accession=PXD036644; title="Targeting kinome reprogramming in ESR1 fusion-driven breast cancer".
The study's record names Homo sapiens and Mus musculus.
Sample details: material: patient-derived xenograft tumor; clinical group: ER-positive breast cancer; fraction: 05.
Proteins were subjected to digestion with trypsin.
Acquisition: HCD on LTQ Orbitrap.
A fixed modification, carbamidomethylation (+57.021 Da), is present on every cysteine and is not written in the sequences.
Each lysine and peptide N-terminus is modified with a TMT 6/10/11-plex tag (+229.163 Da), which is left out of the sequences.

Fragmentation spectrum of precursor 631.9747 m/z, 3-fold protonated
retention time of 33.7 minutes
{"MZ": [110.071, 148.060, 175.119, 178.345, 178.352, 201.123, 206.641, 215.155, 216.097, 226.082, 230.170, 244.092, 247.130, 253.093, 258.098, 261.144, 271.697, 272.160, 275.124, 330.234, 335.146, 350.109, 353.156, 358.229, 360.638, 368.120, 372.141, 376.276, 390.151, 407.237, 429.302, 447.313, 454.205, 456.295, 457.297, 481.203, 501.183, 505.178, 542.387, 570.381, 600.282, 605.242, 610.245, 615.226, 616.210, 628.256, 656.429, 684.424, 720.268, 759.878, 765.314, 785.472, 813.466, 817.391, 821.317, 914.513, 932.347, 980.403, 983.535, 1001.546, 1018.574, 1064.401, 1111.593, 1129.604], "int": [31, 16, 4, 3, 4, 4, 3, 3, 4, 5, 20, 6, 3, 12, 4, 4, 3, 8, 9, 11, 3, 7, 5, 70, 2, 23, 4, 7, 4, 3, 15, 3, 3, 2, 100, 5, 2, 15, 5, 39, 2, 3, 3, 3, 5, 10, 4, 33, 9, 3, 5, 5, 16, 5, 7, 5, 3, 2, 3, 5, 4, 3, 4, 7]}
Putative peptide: QVINETSQHHDDLE
Certainty: 99%
Alternative assignments: none found
Modified residues: only the fixed ones
Molecular formula: C76[13C]4H125N22[15N]O30
Calculated monoisotopic mass: 1892.9067 Da
Precursor error: -2.3 ppm
Matched intensity: 83%
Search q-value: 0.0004
Labelled peaks: 457.297 = b2, 358.229 = b1, 570.381 = b3, 684.424 = b4, 110.071 = immonium H, 368.120 = HDD internal, 230.170 = intact tag, 813.466 = b5, 148.060 = y1, 429.302 = a2, 505.178 = HHDD internal, 253.093 = HD internal, 330.234 = a1, 628.256 = y5, 275.124 = HH internal, 1129.604 = b8, 244.092 = NE internal, 785.472 = a5, 914.513 = b6, 481.203 = HDDL internal, 1001.546 = b7, 765.314 = y6, 817.391 = b12²⁺, 226.082 = NE-H2O internal, 353.156 = SQH internal, 542.387 = a3, 390.151 = HHD internal, 216.097 = SQ internal, 1111.593 = b8-H2O, 261.144 = y2, 656.429 = a4, 983.535 = b7-H2O, 335.146 = SQH-H2O internal, 610.245 = y5-H2O, 759.878 = b11²⁺, 247.130 = HH-CO internal, 454.205 = TSQH internal, 980.403 = y8